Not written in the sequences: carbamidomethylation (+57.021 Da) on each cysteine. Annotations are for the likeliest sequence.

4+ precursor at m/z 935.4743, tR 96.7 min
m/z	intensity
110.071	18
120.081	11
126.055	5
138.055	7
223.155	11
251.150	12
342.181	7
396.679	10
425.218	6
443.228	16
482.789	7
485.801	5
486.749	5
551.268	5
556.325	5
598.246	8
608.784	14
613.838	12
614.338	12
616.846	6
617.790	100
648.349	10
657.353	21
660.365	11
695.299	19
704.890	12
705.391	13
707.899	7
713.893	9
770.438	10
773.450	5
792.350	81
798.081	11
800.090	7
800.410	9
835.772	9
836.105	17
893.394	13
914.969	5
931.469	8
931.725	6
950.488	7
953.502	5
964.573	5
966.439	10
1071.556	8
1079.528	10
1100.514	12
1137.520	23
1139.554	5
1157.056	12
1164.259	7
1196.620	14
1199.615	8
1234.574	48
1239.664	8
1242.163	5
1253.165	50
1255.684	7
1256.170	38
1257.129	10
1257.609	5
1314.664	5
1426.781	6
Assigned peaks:
* 598.246 = y5
* 695.299 = y6
* 792.350 = y7
* 396.679 = y7 2+
* 893.394 = y8
* 1137.520 = y10
* 1234.574 = y11
* 617.790 = y11 2+
* 1100.514 = y19 2+
* 1157.056 = y20 2+
* 251.150 = b2
* 964.573 = b8
* 482.789 = b8 2+
* 556.325 = b9 2+
* 613.838 = b10 2+
* 657.353 = b11 2+
* 1426.781 = b12
* 713.893 = b12 2+
* 770.438 = b13 2+
* 914.969 = b15 2+
* 950.488 = b16 2+
* 1196.620 = b20 2+
* 798.081 = b20 3+
* 1253.165 = b21 2+
* 835.772 = b21 3+
* 608.784 = y11-H2O 2+
* 648.349 = b11-H2O 2+
* 704.890 = b12-H2O 2+
* 223.155 = a2
* 342.181 = int. PPF
* 443.228 = int. PPFT
* 110.071 = Imm-H
* 120.081 = Imm-F
* 614.338 = b10 2+ iso1
* 705.391 = b12-H2O 2+ iso1
* 836.105 = b21 3+ iso1
Candidate: HILRPYLAFDSILCEALQHNLPPFTPPPHTED
Confidence in the match: confident, 99%
Other possibilities: nothing close
Mods: only the fixed ones
Formula: C172H256N44O48S
Monoisotopic mass: 3737.8664 Da
Precursor error: +0.4 ppm
Matched intensity: 75%
Bonds covered: 16 of 31
Taxon: Homo sapiens
Neutral mass: 3737.868 Da

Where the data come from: The origin of the sample is Homo sapiens. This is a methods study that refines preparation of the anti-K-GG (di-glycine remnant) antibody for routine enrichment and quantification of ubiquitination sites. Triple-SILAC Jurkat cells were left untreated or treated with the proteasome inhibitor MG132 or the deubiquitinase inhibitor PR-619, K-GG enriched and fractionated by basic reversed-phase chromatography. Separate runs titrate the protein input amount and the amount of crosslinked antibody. Conditions of this sample: strain: Jurkat; extract: K-GG peptide immunoprecipitation; method: SILAC triple labelling (light/medium/heavy), basic reversed-phase fractionation; fraction: basic reversed-phase fraction 3. How were the ions fragmented? By HCD.